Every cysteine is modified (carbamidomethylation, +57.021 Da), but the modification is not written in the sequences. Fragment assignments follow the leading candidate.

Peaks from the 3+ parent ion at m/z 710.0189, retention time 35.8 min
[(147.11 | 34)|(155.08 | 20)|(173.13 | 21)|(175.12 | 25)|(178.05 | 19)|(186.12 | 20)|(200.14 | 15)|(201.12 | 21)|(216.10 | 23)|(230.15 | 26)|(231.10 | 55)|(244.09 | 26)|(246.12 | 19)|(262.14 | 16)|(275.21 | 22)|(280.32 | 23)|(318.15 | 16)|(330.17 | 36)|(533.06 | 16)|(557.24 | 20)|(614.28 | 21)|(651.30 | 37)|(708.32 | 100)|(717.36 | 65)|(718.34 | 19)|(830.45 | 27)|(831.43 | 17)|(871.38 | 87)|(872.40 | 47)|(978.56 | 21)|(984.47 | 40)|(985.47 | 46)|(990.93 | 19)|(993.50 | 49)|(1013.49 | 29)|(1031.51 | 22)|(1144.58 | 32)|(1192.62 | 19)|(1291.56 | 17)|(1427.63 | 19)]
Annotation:
708.32 → y6
871.38 → y7
985.47 → y8 13C
984.47 → y8
651.30 → y5
147.11 → y1
1144.58 → b11
1013.49 → b10-H2O
230.15 → b2
1031.51 → b10
262.14 → y2
Ranked matches: {"TKPVSQSDTSIIYGPYEDK": "90%"}
Chemical formula: C94H146N22O34
Intensity explained: 39%
Bonds covered: 8 of 18
Neutral mass: 2127.035 Da
Order not shown by the fragments: T1-K2, P3-S10, P15-E17

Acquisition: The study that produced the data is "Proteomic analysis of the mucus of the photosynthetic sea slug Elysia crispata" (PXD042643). Organism(s): Elysia crispata. Sample details: material: mucus; time: adult. Proteolysis was carried out with trypsin. MS instrument: Q Exactive | fragmentation: HCD.